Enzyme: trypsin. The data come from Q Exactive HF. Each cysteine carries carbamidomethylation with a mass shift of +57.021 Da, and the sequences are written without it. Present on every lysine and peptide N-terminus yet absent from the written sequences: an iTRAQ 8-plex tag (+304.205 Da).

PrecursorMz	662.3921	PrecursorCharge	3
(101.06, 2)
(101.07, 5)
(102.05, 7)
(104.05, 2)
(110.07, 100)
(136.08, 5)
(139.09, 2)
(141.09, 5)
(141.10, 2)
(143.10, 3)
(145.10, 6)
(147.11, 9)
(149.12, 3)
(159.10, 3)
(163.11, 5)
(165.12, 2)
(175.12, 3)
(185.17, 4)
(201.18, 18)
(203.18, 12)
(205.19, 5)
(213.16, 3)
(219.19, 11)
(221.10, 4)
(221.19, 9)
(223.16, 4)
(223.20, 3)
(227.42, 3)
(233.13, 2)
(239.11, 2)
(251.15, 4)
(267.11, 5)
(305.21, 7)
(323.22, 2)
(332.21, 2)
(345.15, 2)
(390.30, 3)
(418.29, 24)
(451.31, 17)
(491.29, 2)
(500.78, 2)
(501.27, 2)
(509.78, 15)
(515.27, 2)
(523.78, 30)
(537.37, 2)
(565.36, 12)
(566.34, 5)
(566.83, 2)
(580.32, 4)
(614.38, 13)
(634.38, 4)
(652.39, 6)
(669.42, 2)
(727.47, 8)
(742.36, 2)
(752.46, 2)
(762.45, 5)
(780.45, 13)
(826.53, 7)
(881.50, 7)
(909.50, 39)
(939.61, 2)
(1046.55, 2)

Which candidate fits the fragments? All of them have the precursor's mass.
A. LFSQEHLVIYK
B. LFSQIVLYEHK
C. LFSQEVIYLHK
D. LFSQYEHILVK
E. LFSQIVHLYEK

Answer: A, LFSQEHLVIYK.

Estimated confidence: secure
Interpreted peaks: 101.07 imm Q | 102.05 imm E | 110.07 imm H | 136.08 imm Y | 185.17 internal-LV-CO | 213.16 internal-LV | 223.16 internal-HL-CO | 239.11 internal-EH-CO | 251.15 internal-HL | 267.11 internal-EH | 390.30 a1+ | 418.29 b1+ | 451.31 y1+ | 515.27 b6-NH3++ | 523.78 b6++ | 537.37 a2+ | 565.36 b2+ | 580.32 b7++ | 614.38 y2+ | 634.38 b3-H2O+ | 652.39 b3+ | 727.47 y3+ | 752.46 a4+ | 762.45 b4-H2O+ | 780.45 b4+ | 826.53 y4+ | 881.50 a5+ | 909.50 b5+ | 939.61 y5+ | 1046.55 b6+